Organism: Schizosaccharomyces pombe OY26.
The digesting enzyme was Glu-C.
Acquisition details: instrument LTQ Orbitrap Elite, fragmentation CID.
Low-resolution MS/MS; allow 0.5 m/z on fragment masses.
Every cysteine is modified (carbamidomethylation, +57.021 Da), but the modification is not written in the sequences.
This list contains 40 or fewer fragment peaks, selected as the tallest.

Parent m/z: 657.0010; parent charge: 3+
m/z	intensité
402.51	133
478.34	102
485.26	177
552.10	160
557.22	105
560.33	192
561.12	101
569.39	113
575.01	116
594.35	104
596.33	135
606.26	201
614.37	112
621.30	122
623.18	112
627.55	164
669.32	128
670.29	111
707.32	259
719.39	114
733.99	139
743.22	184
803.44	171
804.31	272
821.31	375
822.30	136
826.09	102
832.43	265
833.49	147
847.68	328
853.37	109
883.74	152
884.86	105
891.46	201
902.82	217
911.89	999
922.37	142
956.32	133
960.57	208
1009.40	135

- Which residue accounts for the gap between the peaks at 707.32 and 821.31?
  The separation is 113.99, consistent with asparagine (N) at residue mass 114.04.

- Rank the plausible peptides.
  1) GKVSIFSIQSTNTDKSQE [99%]

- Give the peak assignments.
  606.26 y5, 707.32 y6, 821.31 y7, 922.37 y8, 1009.40 y9, 569.39 y10^2, 669.32 y12^2, 485.26 b5, 719.39 b7, 832.43 b8, 960.57 b9, 575.01 b11^2, 847.68 b16^2, 911.89 b17^2, 614.37 b6-H2O, 804.31 y7-NH3 or b15^2, 822.30 y7 13C, 833.49 b8 13C